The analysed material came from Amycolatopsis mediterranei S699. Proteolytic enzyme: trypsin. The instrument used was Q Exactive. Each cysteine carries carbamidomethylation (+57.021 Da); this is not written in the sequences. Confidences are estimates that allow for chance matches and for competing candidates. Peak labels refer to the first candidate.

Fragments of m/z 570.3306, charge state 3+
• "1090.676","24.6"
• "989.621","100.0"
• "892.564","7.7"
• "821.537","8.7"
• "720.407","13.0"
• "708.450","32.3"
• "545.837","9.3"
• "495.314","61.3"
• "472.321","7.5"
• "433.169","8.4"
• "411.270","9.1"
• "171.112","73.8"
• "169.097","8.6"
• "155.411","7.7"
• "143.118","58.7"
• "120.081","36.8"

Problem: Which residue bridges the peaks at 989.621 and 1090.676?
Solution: That is a gap of 101.055, so it matches threonine (T) (residue mass 101.048).

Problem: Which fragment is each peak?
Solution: 472.321 = y4 | 708.450 = y6 | 821.537 = y7 | 411.270 = y7²⁺ | 892.564 = y8 | 989.621 = y9 | 495.314 = y9²⁺ | 1090.676 = y10 | 545.837 = y10²⁺ | 720.407 = y13²⁺ | 171.112 = b2 | 143.118 = a2 | 169.097 = PA internal | 120.081 = immonium F

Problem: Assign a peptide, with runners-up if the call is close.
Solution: VAVSDFTPALHVLALR
Confidence in the match: 0.99

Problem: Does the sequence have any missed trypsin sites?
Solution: Zero missed sites.